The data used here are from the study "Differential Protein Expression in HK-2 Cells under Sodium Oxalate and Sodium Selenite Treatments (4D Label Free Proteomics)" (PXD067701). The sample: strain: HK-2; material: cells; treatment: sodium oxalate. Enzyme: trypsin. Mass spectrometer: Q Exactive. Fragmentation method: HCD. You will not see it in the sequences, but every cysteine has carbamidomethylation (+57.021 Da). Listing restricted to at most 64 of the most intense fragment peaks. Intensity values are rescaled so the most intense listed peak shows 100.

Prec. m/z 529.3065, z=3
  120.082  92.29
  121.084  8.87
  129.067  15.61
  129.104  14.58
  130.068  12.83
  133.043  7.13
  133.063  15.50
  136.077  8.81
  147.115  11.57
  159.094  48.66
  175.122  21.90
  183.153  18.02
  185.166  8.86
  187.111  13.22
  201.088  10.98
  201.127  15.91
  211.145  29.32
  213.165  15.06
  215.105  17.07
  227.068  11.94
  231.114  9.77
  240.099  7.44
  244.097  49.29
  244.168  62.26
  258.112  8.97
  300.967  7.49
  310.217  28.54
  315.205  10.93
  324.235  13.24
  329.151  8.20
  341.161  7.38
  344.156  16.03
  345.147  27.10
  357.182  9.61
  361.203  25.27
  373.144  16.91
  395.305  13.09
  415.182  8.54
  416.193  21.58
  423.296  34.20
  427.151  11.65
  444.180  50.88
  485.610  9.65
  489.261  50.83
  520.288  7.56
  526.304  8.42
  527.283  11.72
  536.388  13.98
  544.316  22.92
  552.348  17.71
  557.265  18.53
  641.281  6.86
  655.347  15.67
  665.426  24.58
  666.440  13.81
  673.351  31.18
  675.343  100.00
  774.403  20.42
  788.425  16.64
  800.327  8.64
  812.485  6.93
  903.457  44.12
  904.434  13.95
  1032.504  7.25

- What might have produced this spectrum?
  LPLVIEFTEQTAPK (very high)

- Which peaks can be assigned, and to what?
  F immonium: 120.08
F immonium 13C: 121.08
y1-H2O: 129.10
y1: 147.12
a2: 183.15
b2: 211.15
y2: 244.17
int(PLV): 310.22
y3: 315.21
a4: 395.31
b4: 423.30
y5-H2O: 526.30
y5-NH3: 527.28
b5: 536.39
y5: 544.32
y6-H2O: 655.35
b6: 665.43
y6: 673.35
y7: 774.40
b7: 812.49
y8-H2O: 903.46
y8-NH3: 904.43
y9-H2O: 1032.50

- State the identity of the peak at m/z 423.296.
  Peak m/z 423.296 -> b4: the first 4 residues (LPLV), charge 1+.